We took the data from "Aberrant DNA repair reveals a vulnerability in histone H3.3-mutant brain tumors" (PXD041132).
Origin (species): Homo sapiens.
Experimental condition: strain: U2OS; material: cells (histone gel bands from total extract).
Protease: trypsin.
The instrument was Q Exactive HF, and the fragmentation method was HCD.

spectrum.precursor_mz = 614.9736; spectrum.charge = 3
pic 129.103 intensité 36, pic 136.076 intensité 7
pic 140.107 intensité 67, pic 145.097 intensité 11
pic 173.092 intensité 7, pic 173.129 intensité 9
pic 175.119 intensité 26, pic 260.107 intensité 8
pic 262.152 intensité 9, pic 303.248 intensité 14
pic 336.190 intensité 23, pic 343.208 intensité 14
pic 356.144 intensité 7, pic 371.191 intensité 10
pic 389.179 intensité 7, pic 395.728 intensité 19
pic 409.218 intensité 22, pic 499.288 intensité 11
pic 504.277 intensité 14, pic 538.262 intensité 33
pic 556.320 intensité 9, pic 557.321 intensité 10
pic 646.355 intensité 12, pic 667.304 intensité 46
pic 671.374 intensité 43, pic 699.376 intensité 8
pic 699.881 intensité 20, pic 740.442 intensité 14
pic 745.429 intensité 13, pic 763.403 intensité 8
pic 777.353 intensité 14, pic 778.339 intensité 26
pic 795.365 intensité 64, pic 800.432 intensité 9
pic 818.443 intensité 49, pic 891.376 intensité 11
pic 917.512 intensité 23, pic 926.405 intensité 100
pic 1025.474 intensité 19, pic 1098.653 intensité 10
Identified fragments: y1 (175.119) | y2 (262.152) | y3 (409.218) | y4 (538.262) | y5 (667.304) | y6 (795.365) | y7 (926.405) | y8 (1025.474) | b2 (173.092) | b6 (671.374) | b6++ (336.190) | b7 (818.443) | b8 (917.512) | y6-H2O (777.353) | y6-NH3 (778.339) | y6-H2O++ (389.179) | b7-H2O (800.432) | a2 (145.097) | MQ internal (260.107) | GEK[Propionyl] internal (371.191) | KGEK[Propionyl] internal (499.288)
Leading candidate: TAKGEK[Propionyl]FVMQEEFSR [probable, 90%]
Modified residues: propionylation on K6; Precursor error: +0.4 ppm; Bond coverage: 10 of 14; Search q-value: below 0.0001; Protein match: Protein disulfide-isomerase A3 (PDIA3, P30101); Stretches of unproven order: T1-A2, K3-K6